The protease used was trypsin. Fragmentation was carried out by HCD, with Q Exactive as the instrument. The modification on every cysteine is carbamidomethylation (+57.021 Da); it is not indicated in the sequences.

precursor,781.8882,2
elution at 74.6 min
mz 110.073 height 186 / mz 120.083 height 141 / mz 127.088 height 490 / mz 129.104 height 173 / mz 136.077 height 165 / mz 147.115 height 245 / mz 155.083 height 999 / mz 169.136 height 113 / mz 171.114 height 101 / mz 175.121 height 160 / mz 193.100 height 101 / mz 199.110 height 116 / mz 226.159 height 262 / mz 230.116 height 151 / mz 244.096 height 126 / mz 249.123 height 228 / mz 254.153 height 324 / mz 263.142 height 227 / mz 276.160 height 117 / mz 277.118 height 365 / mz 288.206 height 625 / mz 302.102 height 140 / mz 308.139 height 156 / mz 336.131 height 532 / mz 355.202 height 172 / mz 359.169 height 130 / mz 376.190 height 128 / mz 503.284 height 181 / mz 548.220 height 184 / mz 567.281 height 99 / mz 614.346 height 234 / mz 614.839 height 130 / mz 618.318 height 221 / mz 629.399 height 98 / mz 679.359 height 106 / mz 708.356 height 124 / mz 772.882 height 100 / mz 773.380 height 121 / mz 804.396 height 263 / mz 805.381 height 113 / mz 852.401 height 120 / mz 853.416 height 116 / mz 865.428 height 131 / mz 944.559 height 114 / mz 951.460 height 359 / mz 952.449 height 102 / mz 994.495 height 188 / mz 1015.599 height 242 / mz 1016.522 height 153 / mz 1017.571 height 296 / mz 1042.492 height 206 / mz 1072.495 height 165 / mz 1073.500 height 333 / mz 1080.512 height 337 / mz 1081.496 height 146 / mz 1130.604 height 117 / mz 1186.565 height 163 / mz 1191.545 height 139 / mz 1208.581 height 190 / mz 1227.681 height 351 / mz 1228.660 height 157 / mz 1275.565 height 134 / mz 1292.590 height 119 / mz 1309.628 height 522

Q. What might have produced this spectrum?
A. GPVTQEFWDNLEK 99%

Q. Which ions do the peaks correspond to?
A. 155.083 (b_2); 1309.628 (y_10); 127.088 (a_2); 951.460 (y_7); 1080.512 (y_8); 254.153 (b_3); 804.396 (y_6); 226.159 (a_3); 147.115 (y_1); 618.318 (y_5); 1208.581 (y_9); 503.284 (y_4); 129.104 (y_1-18); 355.202 (b_4); 120.083 (Imm-F); 1191.545 (y_9-17); 773.380 (prec-17^2); 1292.590 (y_10-17); 276.160 (y_2); 772.882 (prec-18^2)

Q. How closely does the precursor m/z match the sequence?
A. m/z (calc) = 781.8779; error = +13.2 ppm.

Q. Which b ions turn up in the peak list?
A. b2, b3 and b4.